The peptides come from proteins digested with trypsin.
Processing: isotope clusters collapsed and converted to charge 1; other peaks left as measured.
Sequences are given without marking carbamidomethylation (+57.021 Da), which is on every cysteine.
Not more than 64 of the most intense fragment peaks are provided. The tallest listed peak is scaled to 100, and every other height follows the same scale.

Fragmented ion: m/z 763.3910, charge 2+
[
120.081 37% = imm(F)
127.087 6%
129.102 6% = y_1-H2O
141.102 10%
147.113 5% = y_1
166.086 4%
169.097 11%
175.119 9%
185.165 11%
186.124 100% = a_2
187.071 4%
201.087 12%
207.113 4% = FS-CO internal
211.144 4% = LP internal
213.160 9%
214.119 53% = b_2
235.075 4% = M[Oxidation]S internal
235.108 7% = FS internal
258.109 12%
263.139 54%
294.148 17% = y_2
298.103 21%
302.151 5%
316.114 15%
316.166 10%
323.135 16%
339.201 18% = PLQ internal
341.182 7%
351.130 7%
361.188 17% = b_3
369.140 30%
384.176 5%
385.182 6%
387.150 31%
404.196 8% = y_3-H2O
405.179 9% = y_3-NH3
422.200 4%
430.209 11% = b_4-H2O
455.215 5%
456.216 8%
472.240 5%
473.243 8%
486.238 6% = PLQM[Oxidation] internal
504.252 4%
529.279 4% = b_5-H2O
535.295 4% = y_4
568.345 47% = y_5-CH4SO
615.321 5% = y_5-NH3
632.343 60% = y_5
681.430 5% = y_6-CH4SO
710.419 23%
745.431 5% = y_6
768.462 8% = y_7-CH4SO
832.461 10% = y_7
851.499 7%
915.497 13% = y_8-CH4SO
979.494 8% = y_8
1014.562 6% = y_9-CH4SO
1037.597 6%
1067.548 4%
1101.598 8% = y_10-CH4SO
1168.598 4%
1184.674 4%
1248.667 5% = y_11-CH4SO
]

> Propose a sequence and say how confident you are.
NVFSVM[Oxidation]SLPLQM[Oxidation]K (99%)